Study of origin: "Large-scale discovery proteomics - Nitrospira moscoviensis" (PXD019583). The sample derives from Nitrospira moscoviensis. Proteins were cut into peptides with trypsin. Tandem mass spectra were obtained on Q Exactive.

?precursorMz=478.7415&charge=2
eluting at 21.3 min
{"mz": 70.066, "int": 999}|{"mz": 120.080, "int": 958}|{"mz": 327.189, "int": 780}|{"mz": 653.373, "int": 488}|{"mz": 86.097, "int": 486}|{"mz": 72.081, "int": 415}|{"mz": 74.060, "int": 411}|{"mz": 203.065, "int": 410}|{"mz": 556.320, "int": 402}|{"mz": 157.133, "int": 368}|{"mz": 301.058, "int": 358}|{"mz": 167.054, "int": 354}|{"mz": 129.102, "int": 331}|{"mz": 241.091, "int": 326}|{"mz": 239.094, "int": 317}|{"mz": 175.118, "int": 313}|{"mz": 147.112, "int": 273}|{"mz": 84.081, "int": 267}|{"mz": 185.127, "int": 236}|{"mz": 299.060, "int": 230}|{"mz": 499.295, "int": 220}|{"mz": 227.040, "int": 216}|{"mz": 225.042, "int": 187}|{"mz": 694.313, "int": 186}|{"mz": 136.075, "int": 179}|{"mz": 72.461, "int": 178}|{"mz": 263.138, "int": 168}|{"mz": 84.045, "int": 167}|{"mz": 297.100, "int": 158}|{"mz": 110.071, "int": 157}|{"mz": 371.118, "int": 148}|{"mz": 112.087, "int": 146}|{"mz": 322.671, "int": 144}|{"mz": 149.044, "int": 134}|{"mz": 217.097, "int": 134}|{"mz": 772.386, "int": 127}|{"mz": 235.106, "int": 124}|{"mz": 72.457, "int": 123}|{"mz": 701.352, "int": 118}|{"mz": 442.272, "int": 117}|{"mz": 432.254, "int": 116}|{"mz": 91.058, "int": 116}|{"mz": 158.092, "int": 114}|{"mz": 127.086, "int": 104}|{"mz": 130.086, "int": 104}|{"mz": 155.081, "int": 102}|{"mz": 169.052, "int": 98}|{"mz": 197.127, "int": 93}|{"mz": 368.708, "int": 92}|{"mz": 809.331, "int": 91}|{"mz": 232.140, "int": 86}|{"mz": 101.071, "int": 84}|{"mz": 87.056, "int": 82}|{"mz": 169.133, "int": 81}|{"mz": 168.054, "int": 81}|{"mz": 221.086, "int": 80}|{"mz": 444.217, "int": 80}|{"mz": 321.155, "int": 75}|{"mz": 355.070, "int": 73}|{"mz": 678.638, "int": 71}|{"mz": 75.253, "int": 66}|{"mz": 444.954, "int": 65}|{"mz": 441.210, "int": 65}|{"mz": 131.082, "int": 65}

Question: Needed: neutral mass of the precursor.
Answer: 955.468 Da, found by subtracting 1.00728 from the m/z and multiplying the difference by 2.

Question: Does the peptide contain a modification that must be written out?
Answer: No.

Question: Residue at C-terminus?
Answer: R = arginine.

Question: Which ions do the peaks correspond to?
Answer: imm(P) (70.066) | imm(T) (74.060) | imm(L/I) (86.097) | imm(R-NH3) (112.087) | y1-NH3 (158.092) | y1 (175.118) | b2 (203.065) | y2 (232.140) | y7^2+ (327.189) | y8-H2O^2+ (368.708) | y4 (442.272) | y5 (499.295) | y6 (556.320) | y7 (653.373)

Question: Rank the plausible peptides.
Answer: SDTPGGPLGR (high)

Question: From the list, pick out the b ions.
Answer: b2.

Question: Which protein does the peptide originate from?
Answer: Sialidase domain-containing protein (NITMOv2_0551, A0A0K2G8R9), residues 76 to 85.

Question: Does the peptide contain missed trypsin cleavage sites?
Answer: No, none.

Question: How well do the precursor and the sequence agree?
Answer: Error -4.0 ppm vs. calculated m/z 478.7434.